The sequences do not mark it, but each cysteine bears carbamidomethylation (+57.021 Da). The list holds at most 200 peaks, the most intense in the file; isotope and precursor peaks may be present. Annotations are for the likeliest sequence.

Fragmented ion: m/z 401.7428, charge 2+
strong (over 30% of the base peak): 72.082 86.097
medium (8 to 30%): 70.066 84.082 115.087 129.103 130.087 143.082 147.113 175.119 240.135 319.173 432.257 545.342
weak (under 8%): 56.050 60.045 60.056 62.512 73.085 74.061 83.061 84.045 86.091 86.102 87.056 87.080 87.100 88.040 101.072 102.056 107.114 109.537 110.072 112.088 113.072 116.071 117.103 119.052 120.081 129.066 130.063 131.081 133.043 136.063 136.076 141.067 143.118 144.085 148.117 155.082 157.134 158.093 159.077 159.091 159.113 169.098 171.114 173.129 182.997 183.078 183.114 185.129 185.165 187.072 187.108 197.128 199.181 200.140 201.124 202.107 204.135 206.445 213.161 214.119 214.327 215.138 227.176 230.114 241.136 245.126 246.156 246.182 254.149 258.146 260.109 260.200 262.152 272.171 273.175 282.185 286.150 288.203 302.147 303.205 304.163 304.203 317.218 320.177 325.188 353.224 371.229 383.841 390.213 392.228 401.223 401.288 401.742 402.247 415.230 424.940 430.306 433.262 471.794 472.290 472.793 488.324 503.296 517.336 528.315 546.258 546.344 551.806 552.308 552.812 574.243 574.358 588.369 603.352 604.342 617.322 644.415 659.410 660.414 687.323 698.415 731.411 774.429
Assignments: 175.119 -> y1 | 262.152 -> y2 | 319.173 -> y3 | 432.257 -> y4 | 545.342 -> y5 | 644.415 -> y6 | 159.077 -> b2 | 258.146 -> b3 | 371.229 -> b4 | 158.093 -> y1-NH3 | 245.126 -> y2-NH3 | 302.147 -> y3-NH3 | 415.230 -> y4-NH3 | 528.315 -> y5-NH3 | 141.067 -> b2-H2O | 240.135 -> b3-H2O | 131.081 -> a2 | 401.742 -> parent++ | 143.118 -> internal-LG-CO | 159.113 -> internal-SV-CO | 169.098 -> internal-SV-H2O | 171.114 -> internal-LG | 185.165 -> internal-VL-CO | 187.108 -> internal-SV | 199.181 -> internal-LL-CO | 213.161 -> internal-VL | 227.176 -> internal-LL | 60.045 -> immonium S | 72.082 -> immonium V | 86.097 -> immonium L/I | 112.088 -> immonium R-NH3 | 73.085 -> immonium V isotope | 241.136 -> b3-H2O isotope | 320.177 -> y3 isotope | 433.262 -> y4 isotope | 546.344 -> y5 isotope
Ranked matches: {"ASVLLGSR": "98%"}
Mods: none | Precursor error: +0.2 ppm | Intensity explained: 52% | Backbone bonds with an ion: 6 of 7 | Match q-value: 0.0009 | Protein: Nuclear pore complex protein Nup93 (NUP93, Q8N1F7) | Protein positions: 60-67 | Protein's organism: Homo sapiens

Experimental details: The material is from Homo sapiens. Sample conditions: treatment: vehicle (DMSO); time: 7 h; method: label-free. Protease: trypsin. The experiment used HCD for fragmentation.